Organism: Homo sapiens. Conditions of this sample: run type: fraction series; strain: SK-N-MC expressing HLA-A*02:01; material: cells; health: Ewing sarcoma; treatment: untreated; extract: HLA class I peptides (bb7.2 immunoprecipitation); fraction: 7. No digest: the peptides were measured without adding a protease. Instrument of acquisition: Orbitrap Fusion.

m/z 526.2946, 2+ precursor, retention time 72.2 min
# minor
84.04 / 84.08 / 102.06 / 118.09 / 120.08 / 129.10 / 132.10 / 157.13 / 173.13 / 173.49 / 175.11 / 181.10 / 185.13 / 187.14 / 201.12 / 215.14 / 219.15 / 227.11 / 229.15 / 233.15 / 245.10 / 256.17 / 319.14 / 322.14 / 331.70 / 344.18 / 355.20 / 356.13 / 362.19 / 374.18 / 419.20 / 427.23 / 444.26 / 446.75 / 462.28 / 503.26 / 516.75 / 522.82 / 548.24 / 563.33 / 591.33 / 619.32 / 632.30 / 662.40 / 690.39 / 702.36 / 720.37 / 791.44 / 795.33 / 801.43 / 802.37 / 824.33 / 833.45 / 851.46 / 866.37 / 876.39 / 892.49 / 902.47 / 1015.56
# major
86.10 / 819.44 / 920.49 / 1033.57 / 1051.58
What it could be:
* SLSRFVETL [high]
Mods: none; Elemental formula: C47H78N12O15; Mass error: +3.5 ppm; Cleavages seen: 6 of 8; Source protein: A disintegrin and metalloproteinase with thrombospondin motifs 4 (ADAMTS4, O75173); Residues: 215-223; Protein's organism: Homo sapiens
Fragment matches:
E-H2O immonium 84.04
L/I immonium 86.10
E immonium 102.06
F immonium 120.08
y1 132.10
a2 173.13
b2 201.12
y2-H2O 215.14
y2 233.15
y3-H2O 344.18
y3 362.19
b4-NH3 427.23
b4 444.26
a5 563.33
b5 591.33
a6 662.40
b6 690.39
a7 791.44
b7-H2O 801.43
b7 819.44
y7-H2O 833.45
y7 851.46
a8 892.49
b8-H2O 902.47
b8 920.49
precursor 1051.58